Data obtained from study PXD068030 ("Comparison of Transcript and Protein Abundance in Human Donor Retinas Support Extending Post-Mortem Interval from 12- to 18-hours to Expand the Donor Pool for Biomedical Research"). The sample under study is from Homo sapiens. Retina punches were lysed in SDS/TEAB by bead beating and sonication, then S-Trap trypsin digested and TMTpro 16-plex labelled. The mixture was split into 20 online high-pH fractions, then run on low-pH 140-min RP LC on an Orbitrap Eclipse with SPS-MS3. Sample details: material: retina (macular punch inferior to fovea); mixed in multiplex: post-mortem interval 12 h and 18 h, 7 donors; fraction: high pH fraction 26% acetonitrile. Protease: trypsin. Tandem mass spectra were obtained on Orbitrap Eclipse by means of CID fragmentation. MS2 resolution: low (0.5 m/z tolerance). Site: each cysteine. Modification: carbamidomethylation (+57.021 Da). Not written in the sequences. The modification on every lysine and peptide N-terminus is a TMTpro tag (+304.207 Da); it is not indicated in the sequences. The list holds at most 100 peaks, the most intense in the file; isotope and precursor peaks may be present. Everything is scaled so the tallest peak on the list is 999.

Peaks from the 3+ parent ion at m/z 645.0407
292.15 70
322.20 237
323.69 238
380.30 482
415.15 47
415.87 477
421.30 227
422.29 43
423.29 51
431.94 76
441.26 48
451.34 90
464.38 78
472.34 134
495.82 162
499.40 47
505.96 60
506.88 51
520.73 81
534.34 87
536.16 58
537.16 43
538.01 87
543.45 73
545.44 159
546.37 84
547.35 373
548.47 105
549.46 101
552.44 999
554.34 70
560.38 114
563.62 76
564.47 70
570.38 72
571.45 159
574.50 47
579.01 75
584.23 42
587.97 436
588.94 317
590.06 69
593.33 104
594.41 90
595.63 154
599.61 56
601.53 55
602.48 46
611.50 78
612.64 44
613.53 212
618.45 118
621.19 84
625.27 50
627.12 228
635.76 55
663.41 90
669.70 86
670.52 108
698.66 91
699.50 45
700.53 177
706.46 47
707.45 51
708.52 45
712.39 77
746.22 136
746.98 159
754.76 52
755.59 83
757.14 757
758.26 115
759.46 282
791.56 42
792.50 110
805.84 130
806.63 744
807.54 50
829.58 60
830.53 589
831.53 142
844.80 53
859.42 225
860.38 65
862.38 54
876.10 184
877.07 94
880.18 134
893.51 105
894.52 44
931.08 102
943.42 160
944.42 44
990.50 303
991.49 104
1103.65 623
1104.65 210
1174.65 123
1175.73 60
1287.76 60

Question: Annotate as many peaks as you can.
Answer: y2 (322.20) | b4^2+ (380.30) | b5^2+ (415.87) | y3 (421.30) | y3 13C (422.29) | b7^2+ (520.73) | y4 (534.34) | b2 (547.35) | b2 13C (548.47) | y9^2+ (552.44) | b8^2+ (571.45) | y10^2+ (587.97) | a3 (618.45) | b9-H2O^2+ (627.12) | y5 (663.41) | b10^2+ (700.53) | b11^2+ (757.14) | b4 (759.46) | y6 (792.50) | b12^2+ (806.63) | b5 (830.53) | b5 13C (831.53) | b13^2+ (880.18) | y7 (893.51) | y7 13C (894.52) | y9 (1103.65) | y9 13C (1104.65) | y10 (1174.65) | y10 13C (1175.73) | y11 (1287.76)

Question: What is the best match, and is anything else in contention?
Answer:
- NQVIAPLTEELVFR (0.98)

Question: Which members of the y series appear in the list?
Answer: y2, y3, y4, y5, y6, y7, y9, y10 and y11.

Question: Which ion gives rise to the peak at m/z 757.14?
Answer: Peak at m/z 757.14, assigned b11^2+: the first 11 residues (NQVIAPLTEEL), charge 2+.